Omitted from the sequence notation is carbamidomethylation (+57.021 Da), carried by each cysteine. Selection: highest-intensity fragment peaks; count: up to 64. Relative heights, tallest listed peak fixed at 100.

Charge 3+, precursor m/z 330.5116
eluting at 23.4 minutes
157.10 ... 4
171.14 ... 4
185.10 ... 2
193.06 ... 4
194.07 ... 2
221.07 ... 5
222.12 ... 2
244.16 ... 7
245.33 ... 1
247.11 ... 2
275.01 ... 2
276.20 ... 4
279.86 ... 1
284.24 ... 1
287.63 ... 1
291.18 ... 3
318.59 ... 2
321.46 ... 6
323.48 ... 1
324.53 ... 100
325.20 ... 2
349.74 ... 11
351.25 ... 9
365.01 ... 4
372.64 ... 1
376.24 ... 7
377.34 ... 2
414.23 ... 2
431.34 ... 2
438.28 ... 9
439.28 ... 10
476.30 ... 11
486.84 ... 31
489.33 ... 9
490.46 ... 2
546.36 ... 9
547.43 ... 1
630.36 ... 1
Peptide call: QYFHAVPK (firm, 99%)
Chemical formula: C48H68N12O11; Monoisotopic mass: 988.5131 Da; Precursor error: -0.1 ppm; Bonds covered: 3 of 7; Source protein: Protein hit (hit, O07513); Species: Bacillus subtilis
What each peak is: y2 244.16; y5^2+ 276.20; y6^2+ 349.74; b3 439.28

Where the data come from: Taxon: Bacillus subtilis subsp. subtilis str. 168. Cells sonicated; optional small-protein enrichment on 8.5 nm pore styrene-divinylbenzene resin; TCEP/iodoacetamide; digestion with trypsin, Lys-C or Arg-C (RapiGest in main experiment); C18 tips; nanoLC C18 20 cm; top20 CID on Orbitrap Elite or top10 HCD on Q Exactive. Sample details: strain: 168 trp+; material: cells; extract: trypsin digest; method: LTQ Orbitrap Elite, CID. Proteolysis was carried out with trypsin. Tandem mass spectra were obtained by CID. Low-resolution MS/MS; allow 0.5 m/z on fragment masses.